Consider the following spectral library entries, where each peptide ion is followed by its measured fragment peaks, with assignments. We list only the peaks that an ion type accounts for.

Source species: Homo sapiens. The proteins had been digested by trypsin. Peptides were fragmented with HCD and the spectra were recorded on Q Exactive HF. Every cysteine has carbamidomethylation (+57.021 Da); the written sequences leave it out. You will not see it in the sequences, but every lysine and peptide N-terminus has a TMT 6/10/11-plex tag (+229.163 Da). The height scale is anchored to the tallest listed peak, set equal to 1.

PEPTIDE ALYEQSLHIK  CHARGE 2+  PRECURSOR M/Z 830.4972
110.072|0.32[imm H] 136.076|0.05[imm Y] 230.170|1.00[tag ion] 251.150|0.08[LH internal] 273.212|0.27[a1+] 301.207|0.60[b1+] 338.182|0.07[SLH internal] 376.276|0.66[y1+]
386.297|0.09[a2+] 414.291|0.39[b2+] 489.360|0.29[y2+] 549.361|0.06[a3+] 577.355|0.18[b3+] 626.419|0.26[y3+] 678.404|0.06[a4+] 706.397|0.24[b4+]
739.504|0.06[y4+] 826.535|0.07[y5+] 834.456|0.19[b5+] 893.493|0.06[a6+] 903.477|0.13[b6-H2O+] 921.488|0.25[b6+] 1006.578|0.07[a7+] 1016.563|0.11[b7-H2O+]
1034.572|0.18[b7+] 1171.632|0.09[b8+]
P(correct): 0.99

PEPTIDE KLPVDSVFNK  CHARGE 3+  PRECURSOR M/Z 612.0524
120.081|0.16[imm F] 230.170|1.00[tag ion] 294.218|0.36[b1++] 312.155|0.08[PVD internal] 350.760|0.38[b2++] 376.276|0.27[y1+] 448.820|0.12[b4++] 473.292|0.08[y2-NH3+]
490.319|0.30[y2+] 506.334|0.94[b5++] 549.850|0.23[b6++] 559.434|0.07[a1+] 587.428|0.29[b1+] 599.385|0.08[b7++] 637.387|0.44[y3+] 672.517|0.07[a2+]
700.512|0.17[b2+] 823.489|0.22[y5+] 938.515|0.11[y6+] 1011.661|0.11[b5+] 1134.635|0.15[y8+]
P(correct): 0.99